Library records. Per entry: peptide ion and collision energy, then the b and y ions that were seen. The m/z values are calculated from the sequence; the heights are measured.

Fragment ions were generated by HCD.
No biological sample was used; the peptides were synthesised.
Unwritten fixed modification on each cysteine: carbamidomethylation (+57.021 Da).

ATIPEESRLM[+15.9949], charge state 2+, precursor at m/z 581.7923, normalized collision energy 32
166.053,3% [y1] 173.092,10% [b2] 279.137,2% [y2] 435.238,1% [y3]
439.208,95% [y7^2] 495.750,4% [y8^2] 522.270,13% [y4] 651.313,35% [y5]
780.356,38% [y6] 877.408,100% [y7] 990.492,3% [y8]

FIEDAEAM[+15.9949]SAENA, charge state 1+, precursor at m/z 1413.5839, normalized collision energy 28
204.098,10% [y2] 261.160,15% [b2] 333.140,8% [y3] 390.202,14% [b3]
491.210,9% [y5] 505.229,18% [b4] 576.266,41% [b5] 638.245,52% [y6]
705.309,76% [b6] 709.282,38% [y7] 776.346,100% [b7] 923.382,67% [b8]
1010.414,34% [b9] 1081.451,37% [b10] 1210.493,27% [b11]

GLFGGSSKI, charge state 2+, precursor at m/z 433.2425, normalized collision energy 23
132.102,8% [y1] 171.113,28% [b2] 260.197,3% [y2] 318.181,10% [b3]
347.229,3% [y3] 348.190,90% [y7^2] 367.695,3% [b8^2] 375.203,3% [b4]
404.732,2% [y8^2] 434.261,4% [y4] 491.282,23% [y5] 548.304,83% [y6]
606.288,2% [b7] 695.372,100% [y7] 734.383,7% [b8]

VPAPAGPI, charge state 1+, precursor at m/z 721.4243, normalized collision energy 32
197.128,12% [b2] 229.155,25% [y2] 268.166,12% [b3] 286.176,31% [y3]
357.213,5% [y4] 365.218,5% [b4] 436.255,17% [b5] 454.266,100% [y5]
493.277,16% [b6] 525.303,14% [y6] 622.356,21% [y7]

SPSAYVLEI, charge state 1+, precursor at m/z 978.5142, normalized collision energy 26
185.092,2% [b2] 261.145,3% [y2] 272.124,2% [b3] 343.161,14% [b4]
374.229,4% [y3] 473.297,2% [y4] 506.225,57% [b5] 605.293,100% [b6]
636.360,4% [y5] 718.377,54% [b7] 847.420,52% [b8]

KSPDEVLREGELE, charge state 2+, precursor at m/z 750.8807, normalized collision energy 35
148.060,33% [y1] 216.134,35% [b2] 261.145,23% [y2] 428.214,8% [b4]
556.291,4% [b10^2] 620.812,10% [b11^2] 643.317,27% [y11^2] 677.354,6% [b12^2]
686.833,2% [y12^2] 732.352,27% [y6] 845.436,46% [y7] 944.505,35% [y8]
1054.553,4% [b9] 1073.547,60% [y9] 1111.574,2% [b10] 1188.574,46% [y10]
1240.617,6% [b11] 1285.627,100% [y11] 1372.659,42% [y12]